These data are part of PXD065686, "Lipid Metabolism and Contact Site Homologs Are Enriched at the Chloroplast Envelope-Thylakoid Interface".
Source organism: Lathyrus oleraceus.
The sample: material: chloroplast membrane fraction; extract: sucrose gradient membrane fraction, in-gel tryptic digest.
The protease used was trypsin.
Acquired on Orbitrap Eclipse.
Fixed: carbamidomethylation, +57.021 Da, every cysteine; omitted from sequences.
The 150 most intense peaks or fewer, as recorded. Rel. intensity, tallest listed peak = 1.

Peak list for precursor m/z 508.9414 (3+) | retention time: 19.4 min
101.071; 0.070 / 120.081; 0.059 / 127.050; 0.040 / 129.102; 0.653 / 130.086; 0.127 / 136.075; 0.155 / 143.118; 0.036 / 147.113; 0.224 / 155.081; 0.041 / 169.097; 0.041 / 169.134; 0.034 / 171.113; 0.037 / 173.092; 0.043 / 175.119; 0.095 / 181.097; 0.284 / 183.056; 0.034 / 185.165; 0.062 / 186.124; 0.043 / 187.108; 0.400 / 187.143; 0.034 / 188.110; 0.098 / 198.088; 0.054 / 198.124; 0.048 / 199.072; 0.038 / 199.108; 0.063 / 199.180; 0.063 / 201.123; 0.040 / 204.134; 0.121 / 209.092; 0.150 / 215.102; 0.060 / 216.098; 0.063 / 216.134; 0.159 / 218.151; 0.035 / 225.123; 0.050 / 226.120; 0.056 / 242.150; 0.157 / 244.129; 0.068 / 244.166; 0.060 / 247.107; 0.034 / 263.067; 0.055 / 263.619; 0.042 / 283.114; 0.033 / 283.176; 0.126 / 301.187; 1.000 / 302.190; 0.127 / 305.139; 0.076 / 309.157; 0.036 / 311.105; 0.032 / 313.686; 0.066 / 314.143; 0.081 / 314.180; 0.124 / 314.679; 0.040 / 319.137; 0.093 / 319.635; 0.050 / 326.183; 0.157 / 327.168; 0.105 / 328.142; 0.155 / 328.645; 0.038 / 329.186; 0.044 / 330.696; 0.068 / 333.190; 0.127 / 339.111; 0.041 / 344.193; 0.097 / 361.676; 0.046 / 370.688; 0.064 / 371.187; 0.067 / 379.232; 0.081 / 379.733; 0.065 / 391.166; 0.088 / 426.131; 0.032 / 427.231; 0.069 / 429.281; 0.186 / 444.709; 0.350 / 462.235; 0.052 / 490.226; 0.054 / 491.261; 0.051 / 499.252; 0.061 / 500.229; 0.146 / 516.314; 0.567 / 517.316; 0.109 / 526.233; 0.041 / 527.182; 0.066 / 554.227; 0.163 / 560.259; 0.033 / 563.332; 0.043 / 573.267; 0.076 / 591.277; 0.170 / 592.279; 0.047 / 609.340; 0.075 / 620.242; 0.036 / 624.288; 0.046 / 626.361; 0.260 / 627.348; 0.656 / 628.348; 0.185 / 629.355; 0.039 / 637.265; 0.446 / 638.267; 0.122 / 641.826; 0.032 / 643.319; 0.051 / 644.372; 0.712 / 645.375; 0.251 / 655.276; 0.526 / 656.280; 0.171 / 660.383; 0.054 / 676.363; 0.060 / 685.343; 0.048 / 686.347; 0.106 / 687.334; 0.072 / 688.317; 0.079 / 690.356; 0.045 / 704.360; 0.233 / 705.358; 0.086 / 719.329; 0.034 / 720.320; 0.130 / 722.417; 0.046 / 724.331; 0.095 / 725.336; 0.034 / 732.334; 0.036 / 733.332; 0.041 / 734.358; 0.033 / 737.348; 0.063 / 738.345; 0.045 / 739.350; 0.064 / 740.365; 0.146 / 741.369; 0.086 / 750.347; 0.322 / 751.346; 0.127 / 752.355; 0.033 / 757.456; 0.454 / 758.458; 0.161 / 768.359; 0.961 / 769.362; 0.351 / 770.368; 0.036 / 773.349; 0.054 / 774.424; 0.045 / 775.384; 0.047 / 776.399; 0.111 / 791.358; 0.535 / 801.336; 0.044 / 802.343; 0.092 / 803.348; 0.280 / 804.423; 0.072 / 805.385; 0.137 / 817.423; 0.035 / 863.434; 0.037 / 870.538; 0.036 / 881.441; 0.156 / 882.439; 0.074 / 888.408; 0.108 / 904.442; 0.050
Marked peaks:
m/z 147.113: y1 +K
m/z 204.134: y2 +G
m/z 301.187: y3 +P
m/z 429.281: y4 +K
m/z 516.314: y5 +S
m/z 644.372: y6 +Q
m/z 757.456: y7 +I
m/z 379.232: y7++
m/z 870.538: y8 +I
m/z 244.129: b2 +KD
m/z 391.166: b3 +M[+15.9949]
m/z 554.227: b4 +Y
m/z 655.276: b5 +T
m/z 328.142: b5++
m/z 768.359: b6 +I
m/z 881.441: b7 +I
m/z 129.102: y1-H2O
m/z 130.086: y1-NH3
m/z 186.124: y2-H2O
m/z 187.108: y2-NH3
m/z 283.176: y3-H2O
m/z 626.361: y6-H2O
m/z 627.348: y6-NH3
m/z 313.686: y6-H2O++
m/z 314.180: y6-NH3++
m/z 226.120: b2-H2O
m/z 327.168: b3-CH4SO
m/z 490.226: b4-CH4SO
m/z 591.277: b5-CH4SO
m/z 637.265: b5-H2O
m/z 319.137: b5-H2O++
m/z 704.360: b6-CH4SO
m/z 750.347: b6-H2O
m/z 863.434: b7-H2O
m/z 216.134: a2
m/z 526.233: a4
m/z 740.365: a6
m/z 155.081: int(PG)
m/z 198.088: int(QS-H2O)
m/z 216.098: int(QS)
m/z 242.150: int(IQ)
m/z 263.067: int(DM[+15.9949])
m/z 311.105: int(M[+15.9949]Y)
m/z 326.183: int(QSK-H2O)
m/z 344.193: int(QSK)
m/z 426.131: int(DM[+15.9949]Y)
m/z 527.182: int(DM[+15.9949]YT)
m/z 101.071: Imm-Q
m/z 136.075: Imm-Y
m/z 188.110: y2-NH3 isotope
m/z 302.190: y3 isotope
m/z 314.679: y6-NH3++ isotope
m/z 328.645: b5++ isotope
m/z 379.733: y7++ isotope
m/z 517.316: y5 isotope
m/z 592.279: b5-CH4SO isotope
m/z 628.348: y6-NH3 isotope
m/z 629.355: y6-NH3 2nd isotope
m/z 638.267: b5-H2O isotope
m/z 645.375: y6 isotope
m/z 656.280: b5 isotope
m/z 705.358: b6-CH4SO isotope
m/z 741.369: a6 isotope
m/z 751.346: b6-H2O isotope
m/z 752.355: b6-H2O 2nd isotope
m/z 758.458: y7 isotope
m/z 769.362: b6 isotope
m/z 770.368: b6 2nd isotope
m/z 882.439: b7 isotope
Putative peptide: KDM[+15.9949]YTIIQSKPGK (99%)
Chemical formula: C67H113N17O21S; Theoretical neutral mass: 1523.8018 Da; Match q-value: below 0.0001; Protein match: PsbQ-like protein 3, chloroplastic (KIW84_054141, A0A9D5AHS7); Order not fixed by the main ion series: K1-D2